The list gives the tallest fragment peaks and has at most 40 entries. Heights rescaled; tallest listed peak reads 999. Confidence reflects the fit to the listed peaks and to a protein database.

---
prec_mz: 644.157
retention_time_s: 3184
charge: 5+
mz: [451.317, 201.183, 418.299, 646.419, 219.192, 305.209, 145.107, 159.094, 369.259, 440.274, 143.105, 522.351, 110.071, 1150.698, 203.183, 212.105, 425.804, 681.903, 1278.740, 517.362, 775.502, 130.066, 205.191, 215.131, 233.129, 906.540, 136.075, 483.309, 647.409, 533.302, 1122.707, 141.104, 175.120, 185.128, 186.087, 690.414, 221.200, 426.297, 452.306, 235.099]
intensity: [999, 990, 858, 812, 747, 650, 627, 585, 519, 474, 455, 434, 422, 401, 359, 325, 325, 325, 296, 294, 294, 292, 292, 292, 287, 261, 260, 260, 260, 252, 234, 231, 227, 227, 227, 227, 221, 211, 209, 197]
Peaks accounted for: {"451.32": "y1", "522.35": "y2", "369.26": "b1 2+", "425.80": "b2 2+", "483.31": "b3 2+", "1150.70": "b5", "1278.74": "b6", "690.41": "b7 2+", "681.90": "b7-NH3 2+", "1122.71": "a5", "110.07": "imm H", "305.21": "tag ion"}
Top candidate: [iTRAQ8plex]-K[iTRAQ8plex]IDGQQTIIAC[Methylthio]IESHQFQAK[iTRAQ8plex]
Match probability: 90%
Formula: C120[13C]21H234N37[15N]3O40S2; Monoisotopic mass: 3215.7563 Da; Matched intensity: 32%; Bond coverage: 8 of 19; Protein match: F-actin-capping protein subunit alpha-2 (CAPZA2, P47755); Residues: 147-166; Neutral mass: 3215.749 Da; Order not shown by the fragments: G4-Q5, I8-Q18

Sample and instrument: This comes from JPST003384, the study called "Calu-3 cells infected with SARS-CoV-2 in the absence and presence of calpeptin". organism=Homo sapiens. The sample: strain: Calu-3; material: cells. Digestion of the proteins employed trypsin. MS/MS acquired on TripleTOF 5600.